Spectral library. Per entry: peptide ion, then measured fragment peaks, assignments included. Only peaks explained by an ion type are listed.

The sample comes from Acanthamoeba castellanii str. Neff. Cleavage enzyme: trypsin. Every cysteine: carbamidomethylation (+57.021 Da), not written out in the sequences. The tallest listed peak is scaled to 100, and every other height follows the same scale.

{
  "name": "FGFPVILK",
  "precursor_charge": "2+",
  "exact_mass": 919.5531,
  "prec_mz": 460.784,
  "msms": [[120.081, 100, "F immonium"], [129.102, 3, "y1-H2O"], [130.086, 3, "y1-NH3"], [147.113, 6, "y1"], [169.133, 3, "internal PV-CO"], [177.102, 7, "a2"], [197.128, 10, "internal PV"], [205.097, 10, "b2"], [260.196, 7, "y2"], [302.150, 2, "internal GFP"], [310.211, 12, "internal PVI"], [344.196, 3, "internal FPV"], [352.167, 1, "b3"], [373.281, 7, "y3"], [401.220, 5, "internal GFPV"], [423.297, 1, "internal PVIL"], [472.352, 3, "y4"], [569.401, 40, "y5"], [716.467, 7, "y6"], [773.491, 22, "y7"]]
}
ID confidence: near certain

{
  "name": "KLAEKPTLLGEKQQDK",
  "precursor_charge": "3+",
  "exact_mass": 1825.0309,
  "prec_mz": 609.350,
  "msms": [[101.108, 3, "a1"], [102.055, 6, "E immonium"], [129.102, 100, "y1-H2O"], [130.086, 8, "y1-NH3"], [147.113, 13, "y1"], [157.134, 5, "internal LA-CO"], [185.129, 5, "internal LA"], [225.160, 5, "b2-NH3"], [262.140, 5, "y2"], [441.278, 3, "b8²⁺"], [501.232, 3, "y4-NH3"], [518.258, 7, "y4"], [566.650, 3, "y15³⁺"], [570.360, 3, "b5"], [646.350, 3, "y5"], [757.419, 9, "y13²⁺"], [775.393, 4, "y6"], [832.414, 52, "y7"], [840.468, 3, "b15²⁺"], [881.537, 4, "b8"], [945.498, 21, "y8"], [1256.685, 42, "y11"], [1366.755, 5, "y12-H2O"], [1384.770, 23, "y12"], [1584.856, 74, "y14"], [1697.941, 52, "y15"]]
}
ID confidence: near certain

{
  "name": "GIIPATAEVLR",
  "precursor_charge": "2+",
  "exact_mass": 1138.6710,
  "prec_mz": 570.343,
  "msms": [[102.055, 5, "E immonium"], [141.102, 5, "internal PA-CO"], [143.118, 8, "a2"], [169.097, 6, "internal PA"], [171.113, 8, "b2"], [173.092, 2, "internal AT"], [175.119, 7, "y1"], [183.150, 4, "internal IP-CO"], [201.087, 2, "internal AE"], [201.123, 3, "internal EV-CO"], [211.143, 2, "internal IP"], [229.119, 2, "internal EV"], [270.145, 2, "internal PAT"], [284.197, 2, "b3"], [516.311, 3, "y4"], [587.349, 3, "y5"], [688.400, 18, "y6"], [759.436, 13, "y7"], [838.478, 12, "y8-H2O"], [856.488, 100, "y8"], [969.570, 1, "y9"]]
}
ID confidence: near certain

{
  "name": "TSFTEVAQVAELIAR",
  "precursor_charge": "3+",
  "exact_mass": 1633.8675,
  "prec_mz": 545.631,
  "msms": [[101.072, 15, "Q immonium"], [102.056, 15, "E immonium"], [120.082, 20, "F immonium"], [161.093, 10, "a2"], [175.120, 14, "y1"], [189.088, 4, "b2"], [200.104, 4, "internal AQ"], [201.087, 9, "internal AE"], [229.131, 3, "y2-NH3"], [231.098, 4, "internal TE"], [246.157, 13, "y2"], [314.171, 3, "internal AEL"], [318.145, 4, "b3-H2O"], [359.242, 20, "y3"], [472.321, 29, "y4"], [548.240, 5, "b5-H2O"], [566.250, 5, "b5"], [601.368, 60, "y5"], [647.310, 11, "b6-H2O"], [665.314, 7, "b6"], [672.405, 100, "y6"], [718.334, 4, "b7-H2O"], [736.344, 7, "b7"], [771.471, 57, "y7"], [864.400, 5, "b8"], [899.531, 7, "y8"], [970.559, 4, "y9"]]
}
ID confidence: near certain

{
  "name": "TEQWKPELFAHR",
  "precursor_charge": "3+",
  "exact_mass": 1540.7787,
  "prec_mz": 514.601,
  "msms": [[101.072, 7, "Q immonium"], [102.056, 3, "E immonium"], [110.072, 5, "H immonium"], [120.081, 9, "F immonium"], [159.092, 6, "W immonium"], [175.119, 10, "y1"], [199.108, 1, "internal PE-CO"], [203.103, 28, "a2"], [213.087, 1, "b2-H2O"], [227.103, 3, "internal PE"], [231.097, 12, "b2"], [240.098, 1, "internal EQ-H2O"], [258.109, 2, "internal EQ"], [265.645, 3, "y4²⁺"], [287.150, 5, "internal QW-CO"], [312.179, 4, "y2"], [315.145, 1, "internal QW"], [315.182, 4, "internal WK"], [322.188, 1, "y5²⁺"], [340.188, 2, "internal PEL"], [341.145, 1, "b3-H2O"], [359.156, 3, "b3"], [383.215, 12, "y3"], [530.283, 20, "y4"], [545.236, 1, "b4"], [643.366, 10, "y5"], [656.349, 2, "y10²⁺"], [772.410, 5, "y6"], [851.448, 2, "y7-H2O"], [852.436, 3, "y7-NH3"], [869.463, 100, "y7"], [997.557, 20, "y8"], [1183.644, 4, "y9"], [1293.674, 31, "y10-H2O"], [1422.738, 6, "y11-H2O"], [1440.727, 4, "y11"]]
}
ID confidence: near certain

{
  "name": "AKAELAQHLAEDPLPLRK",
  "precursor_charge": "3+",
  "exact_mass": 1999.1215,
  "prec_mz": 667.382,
  "msms": [[101.072, 5, "Q immonium"], [102.056, 5, "E immonium"], [110.072, 21, "H immonium"], [129.103, 92, "y1-H2O"], [147.113, 8, "y1"], [183.113, 5, "b2-NH3"], [200.140, 21, "b2"], [271.178, 5, "b3"], [362.247, 8, "y6²⁺"], [513.353, 20, "y4"], [723.488, 100, "y6"], [821.462, 8, "a8"], [838.512, 8, "y7"], [849.452, 27, "b8"], [865.478, 8, "y15²⁺"], [892.483, 8, "y16-NH3²⁺"], [934.548, 8, "a9"], [962.539, 10, "b9"], [967.544, 10, "y8"], [1033.577, 11, "b10"], [1038.594, 32, "y9"], [1151.674, 3, "y10"], [1277.651, 23, "b12"], [1288.715, 9, "y11"], [1487.827, 6, "y13"], [1600.906, 12, "y14"], [1801.004, 81, "y16"]]
}
ID confidence: near certain